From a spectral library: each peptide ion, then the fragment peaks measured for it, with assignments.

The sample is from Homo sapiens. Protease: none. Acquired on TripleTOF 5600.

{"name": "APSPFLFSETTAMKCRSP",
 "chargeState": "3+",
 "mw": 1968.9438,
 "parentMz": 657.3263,
 "ms2": [[1968.9900, 999], [1714.8320, 867, "y15"], [1714.8030, 732], [1210.5760, 665], [1968.9360, 540], [1801.8940, 525], [1357.6000, 466], [1968.9139, 454], [1470.7520, 443], [1714.8600, 438], [1357.6180, 395, "y12"], [1470.7570, 373], [1801.8610, 355, "y16"], [1210.5350, 346, "y11"], [1470.7230, 344, "y13"], [994.4700, 316, "y9"], [1470.6410, 312], [721.3510, 304, "y6"], [893.4550, 287], [1357.6591, 285], [1123.5210, 268, "y10"], [679.3160, 255, "y12 2+"], [1969.0240, 250], [590.3150, 246], [1783.8719, 240, "y16-H2O"], [1969.8650, 237], [2689.2170, 236], [1714.8850, 236], [217.1320, 235], [792.3830, 224, "y7"], [1357.5680, 214], [239.1510, 213], [572.2850, 203, "y15 3+"], [572.2930, 203, "y5-H2O"], [857.9550, 190], [901.4670, 190], [1617.7800, 189, "y14"], [332.1640, 189, "internal SPF"], [1785.8149, 181], [792.4040, 180], [1313.7090, 180], [1357.6870, 178], [590.3090, 176, "y5"], [1210.5210, 175], [1210.6010, 171], [1123.5580, 171], [185.0920, 170, "y2-H2O"], [721.3660, 166], [721.3850, 166], [1935.1200, 163], [314.1500, 162, "internal SPF-H2O"], [901.4130, 158], [1801.8030, 158], [217.1280, 157], [976.5020, 148], [590.3280, 148], [792.3750, 147], [1357.6390, 142], [994.4530, 138], [1463.7321, 137], [727.3300, 136, "y13-NH3 2+"], [120.0830, 134, "imm. F"], [257.2000, 132], [256.1290, 132, "b3"]]}
Conf.: very strong, 99%